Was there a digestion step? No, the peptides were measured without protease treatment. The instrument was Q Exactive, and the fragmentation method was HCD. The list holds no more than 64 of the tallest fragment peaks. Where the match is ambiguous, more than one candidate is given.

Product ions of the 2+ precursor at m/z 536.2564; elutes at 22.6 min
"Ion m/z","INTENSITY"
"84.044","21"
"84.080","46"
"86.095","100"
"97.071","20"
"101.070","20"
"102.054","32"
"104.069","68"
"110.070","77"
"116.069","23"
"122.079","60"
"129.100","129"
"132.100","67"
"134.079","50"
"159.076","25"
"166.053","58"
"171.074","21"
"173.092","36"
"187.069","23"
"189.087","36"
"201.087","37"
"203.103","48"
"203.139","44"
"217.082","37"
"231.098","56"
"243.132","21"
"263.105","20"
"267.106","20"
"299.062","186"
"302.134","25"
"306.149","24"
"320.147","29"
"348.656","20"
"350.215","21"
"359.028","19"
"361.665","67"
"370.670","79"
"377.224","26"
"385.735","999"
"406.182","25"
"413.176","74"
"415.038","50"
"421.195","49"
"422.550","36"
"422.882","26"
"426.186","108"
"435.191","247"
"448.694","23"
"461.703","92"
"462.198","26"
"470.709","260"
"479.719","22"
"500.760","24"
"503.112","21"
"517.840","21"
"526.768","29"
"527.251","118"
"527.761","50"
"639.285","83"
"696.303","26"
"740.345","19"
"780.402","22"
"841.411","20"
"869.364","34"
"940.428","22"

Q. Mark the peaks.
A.
84.044  E-H2O immonium
86.095  L/I immonium
102.054  E immonium
110.070  H immonium
132.100  y1
189.087  a2
203.139  y2
217.082  b2
302.134  int. TEA
320.147  b5^2
361.665  b6-H2O^2
370.670  b6^2
426.186  b7-H2O^2
435.191  b7^2
461.703  b8-H2O^2
462.198  b8-NH3^2
470.709  b8^2
527.251  p-H2O^2
639.285  b5
869.364  b7

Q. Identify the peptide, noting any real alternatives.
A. SEREHTEAL
Match probability: 0.95

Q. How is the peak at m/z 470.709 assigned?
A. The ion at m/z 470.709 is b8^2, corresponding to the first 8 residues (SEREHTEA), charge 2+.

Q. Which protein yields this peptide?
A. E3 ubiquitin-protein ligase TRIM62 (TRIM62, Q9BVG3), residues 149 to 157.

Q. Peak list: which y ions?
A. y1 and y2.